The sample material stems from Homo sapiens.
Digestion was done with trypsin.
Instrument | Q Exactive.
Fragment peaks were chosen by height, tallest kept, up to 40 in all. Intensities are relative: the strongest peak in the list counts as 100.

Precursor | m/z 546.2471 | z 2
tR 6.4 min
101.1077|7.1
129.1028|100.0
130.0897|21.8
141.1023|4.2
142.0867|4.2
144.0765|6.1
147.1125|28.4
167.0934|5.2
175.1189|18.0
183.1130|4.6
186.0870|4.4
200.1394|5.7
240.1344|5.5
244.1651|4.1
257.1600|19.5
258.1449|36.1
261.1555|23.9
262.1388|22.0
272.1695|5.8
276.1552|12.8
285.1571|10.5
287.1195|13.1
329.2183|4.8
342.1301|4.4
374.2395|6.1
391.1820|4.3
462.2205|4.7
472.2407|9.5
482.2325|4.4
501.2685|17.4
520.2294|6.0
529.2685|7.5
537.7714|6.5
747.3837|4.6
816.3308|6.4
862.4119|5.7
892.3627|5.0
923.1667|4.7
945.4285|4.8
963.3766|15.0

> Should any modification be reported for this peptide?
The answer is no.

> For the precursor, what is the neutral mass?
Computed: 1090.480 Da. Method: (m/z − 1.00728) × 2.

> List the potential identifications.
#1 KAEEGDADEK - 0.99

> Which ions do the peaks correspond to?
101.11 → a1
129.10 → y1-18
147.11 → y1
183.11 → b2-17
200.14 → b2
258.14 → y2-18
276.16 → y2
391.18 → y3
462.22 → y4
816.33 → b8
892.36 → y8

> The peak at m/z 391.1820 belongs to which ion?
Ion: y3. m/z: 391.1820. Corresponds to the last 3 residues (DEK), charge 1+.